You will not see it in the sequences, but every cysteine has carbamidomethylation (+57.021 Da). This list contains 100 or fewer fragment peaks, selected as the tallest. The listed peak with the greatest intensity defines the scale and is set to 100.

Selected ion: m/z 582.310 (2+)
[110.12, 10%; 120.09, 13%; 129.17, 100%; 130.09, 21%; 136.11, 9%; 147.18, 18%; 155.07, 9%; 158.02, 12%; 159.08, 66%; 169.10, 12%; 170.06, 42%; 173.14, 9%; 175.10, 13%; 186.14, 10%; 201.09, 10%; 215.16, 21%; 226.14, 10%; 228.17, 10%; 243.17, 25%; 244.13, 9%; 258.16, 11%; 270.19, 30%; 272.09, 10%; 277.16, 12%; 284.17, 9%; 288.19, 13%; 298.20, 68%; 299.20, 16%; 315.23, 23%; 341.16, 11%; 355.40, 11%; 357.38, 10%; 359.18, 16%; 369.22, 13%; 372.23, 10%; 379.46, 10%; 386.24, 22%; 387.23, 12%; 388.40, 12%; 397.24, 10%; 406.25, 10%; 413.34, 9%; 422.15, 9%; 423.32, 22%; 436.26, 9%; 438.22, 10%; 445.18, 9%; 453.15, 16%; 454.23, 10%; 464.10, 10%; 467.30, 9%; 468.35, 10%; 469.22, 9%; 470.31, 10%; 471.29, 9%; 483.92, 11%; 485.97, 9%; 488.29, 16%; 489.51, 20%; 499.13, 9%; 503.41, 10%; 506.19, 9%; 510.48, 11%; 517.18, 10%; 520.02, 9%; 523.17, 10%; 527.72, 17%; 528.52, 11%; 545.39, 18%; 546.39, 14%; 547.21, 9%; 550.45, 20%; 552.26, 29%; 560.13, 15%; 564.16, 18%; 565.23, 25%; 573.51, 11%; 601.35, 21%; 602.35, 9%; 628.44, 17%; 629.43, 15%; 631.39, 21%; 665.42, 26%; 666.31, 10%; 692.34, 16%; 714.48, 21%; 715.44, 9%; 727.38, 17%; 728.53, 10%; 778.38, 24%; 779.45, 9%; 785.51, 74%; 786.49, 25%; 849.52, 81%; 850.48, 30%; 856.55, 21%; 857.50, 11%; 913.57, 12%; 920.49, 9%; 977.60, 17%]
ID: WKALIEM(+15.99)EK - near certain, 99%
Mods: oxidation on M7; Theoretical neutral mass: 1162.6056 Da; Explained intensity: 30%; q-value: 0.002; Protein: Non-POU domain-containing octamer-binding protein (Nono, Q99K48); Organism: Mus musculus; Neutral mass: 1162.605 Da; Stretches of unproven order: M7-E8
Interpreted peaks:
y1-H2O 129.17
y1 147.18
y2-H2O 258.16
b2-NH3 298.20
b2 315.23
b3-NH3 369.22
b3 386.24
y3-NH3 406.25
y3 423.32
y4 552.26
parent-H2O(2+) 573.51
y5 665.42
y5 M+1 666.31
y6 778.38
y6 M+1 779.45
y7 849.52
y7 M+1 850.48
y8 977.60

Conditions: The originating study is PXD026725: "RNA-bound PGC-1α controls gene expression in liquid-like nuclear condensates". Organism(s): Mus musculus. Proteins were cut into peptides with trypsin. The fragment scans are low resolution (about ±0.5 m/z).